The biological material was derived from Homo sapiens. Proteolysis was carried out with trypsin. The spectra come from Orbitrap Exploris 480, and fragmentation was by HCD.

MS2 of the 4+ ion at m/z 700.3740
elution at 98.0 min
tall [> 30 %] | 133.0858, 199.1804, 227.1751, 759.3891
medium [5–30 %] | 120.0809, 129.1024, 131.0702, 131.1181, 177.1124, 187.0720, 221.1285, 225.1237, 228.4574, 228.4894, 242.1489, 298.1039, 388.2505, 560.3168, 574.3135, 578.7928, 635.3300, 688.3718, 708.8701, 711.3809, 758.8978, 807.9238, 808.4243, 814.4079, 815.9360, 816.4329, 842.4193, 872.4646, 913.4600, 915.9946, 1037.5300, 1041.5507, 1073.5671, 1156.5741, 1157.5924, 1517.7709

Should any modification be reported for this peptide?
No modifications to list.

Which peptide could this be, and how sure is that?
LLLQGEADQSLLTFIDKAMHGELQK (99%)

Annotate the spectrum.
120.08  Imm-F
129.10  y1-H2O
187.07  int. GE
199.18  a2
227.18  b2
242.15  int. LQ
388.25  y3
574.31  y5
578.79  y10^2+
635.33  y11^2+
708.87  y12^2+
711.38  y6
759.39  y13^2+
815.94  y14^2+
816.43  y14^2+ M+1
842.42  y7
872.46  y15^2+
913.46  y8
915.99  y16^2+
1037.53  y18^2+
1041.55  y9
1156.57  y10
1157.59  y21-NH3^2+
1517.77  y13

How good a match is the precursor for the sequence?
The deviation from the calculated m/z of 700.3744 is -0.5 ppm.

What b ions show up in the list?
b2.

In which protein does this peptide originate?
DNA-dependent protein kinase catalytic subunit (PRKDC, P78527), residues 3051 to 3075.

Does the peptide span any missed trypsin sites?
After K17; 1 in total.